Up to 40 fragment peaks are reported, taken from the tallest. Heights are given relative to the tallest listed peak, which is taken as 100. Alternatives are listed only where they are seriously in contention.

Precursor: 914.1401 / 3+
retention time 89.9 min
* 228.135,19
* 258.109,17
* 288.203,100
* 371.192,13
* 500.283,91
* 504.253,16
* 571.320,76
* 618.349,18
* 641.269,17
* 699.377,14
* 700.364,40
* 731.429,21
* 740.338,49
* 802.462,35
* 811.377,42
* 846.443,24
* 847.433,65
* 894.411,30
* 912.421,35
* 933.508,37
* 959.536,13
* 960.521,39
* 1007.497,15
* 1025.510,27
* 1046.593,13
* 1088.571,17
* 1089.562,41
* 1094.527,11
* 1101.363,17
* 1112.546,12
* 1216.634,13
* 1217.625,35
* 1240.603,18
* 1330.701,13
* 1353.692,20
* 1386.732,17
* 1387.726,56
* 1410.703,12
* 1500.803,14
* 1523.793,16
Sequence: HQM[+15.9949]DLVATLSQLGLQELFQ[+0.9840]APDLR
P(correct): 0.95
Mods: oxidation on M3 and deamidation on Q19
Mass error: +3.0 ppm
Bonds covered: 17 of 23
Organism: Homo sapiens
Observed mass: 2739.398 Da
Peak assignments: 288.203: y2; 500.283: y4; 571.320: y5; 700.364: y6; 847.433: y7; 960.521: y8; 1089.562: y9; 1217.625: y10; 1330.701: y11; 1387.726: y12; 1500.803: y13; 641.269: b5; 740.338: b6; 811.377: b7; 912.421: b8; 1025.510: b9; 1112.546: b10; 1240.603: b11; 1353.692: b12; 1410.703: b13; 1523.793: b14; 894.411: b8-H2O; 1007.497: b9-H2O; 504.253: b9-H2O^2; 1094.527: b10-H2O; 258.109: int(QE); 371.192: int(LQE)

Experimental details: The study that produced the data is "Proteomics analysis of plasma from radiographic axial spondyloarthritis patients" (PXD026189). This sample is of Homo sapiens origin. Proteins were proteolysed with trypsin. Acquired on Q Exactive HF.